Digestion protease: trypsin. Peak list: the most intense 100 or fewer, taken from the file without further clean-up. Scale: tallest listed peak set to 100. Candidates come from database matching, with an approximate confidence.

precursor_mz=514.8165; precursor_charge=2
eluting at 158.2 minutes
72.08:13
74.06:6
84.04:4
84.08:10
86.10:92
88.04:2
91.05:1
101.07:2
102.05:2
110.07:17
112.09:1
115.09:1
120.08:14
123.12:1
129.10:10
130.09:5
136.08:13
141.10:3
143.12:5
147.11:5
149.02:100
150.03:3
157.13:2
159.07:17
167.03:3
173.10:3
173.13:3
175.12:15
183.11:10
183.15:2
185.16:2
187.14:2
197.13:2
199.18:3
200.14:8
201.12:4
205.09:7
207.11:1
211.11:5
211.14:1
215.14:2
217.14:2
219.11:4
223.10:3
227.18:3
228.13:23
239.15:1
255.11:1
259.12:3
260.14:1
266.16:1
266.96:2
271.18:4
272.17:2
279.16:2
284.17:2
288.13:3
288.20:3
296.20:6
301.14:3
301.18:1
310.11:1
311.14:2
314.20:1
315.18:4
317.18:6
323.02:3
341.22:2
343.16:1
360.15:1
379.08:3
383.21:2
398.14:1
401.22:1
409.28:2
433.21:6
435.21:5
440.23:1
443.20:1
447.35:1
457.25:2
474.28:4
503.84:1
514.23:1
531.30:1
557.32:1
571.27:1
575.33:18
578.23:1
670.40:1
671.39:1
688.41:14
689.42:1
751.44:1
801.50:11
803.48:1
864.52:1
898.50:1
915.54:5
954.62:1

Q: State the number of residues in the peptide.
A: The peptide has 8 residues.

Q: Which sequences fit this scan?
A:
#1 LNLLTWLR	99%

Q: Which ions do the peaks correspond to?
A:
| m/z | ion |
|---|---|
| 175.12 | y1 |
| 288.20 | y2 |
| 474.28 | y3 |
| 575.33 | y4 |
| 688.41 | y5 |
| 801.50 | y6 |
| 915.54 | y7 |
| 228.13 | b2 |
| 341.22 | b3 |
| 271.18 | y2-NH3 |
| 457.25 | y3-NH3 |
| 557.32 | y4-H2O |
| 670.40 | y5-H2O |
| 211.11 | b2-NH3 |
| 200.14 | a2 |
| 383.21 | internal LTW-H2O |
| 401.22 | internal LTW |
| 74.06 | Imm-T |
| 86.10 | Imm-L/I |
| 112.09 | Imm-R-NH3 |
| 689.42 | y5 iso1 |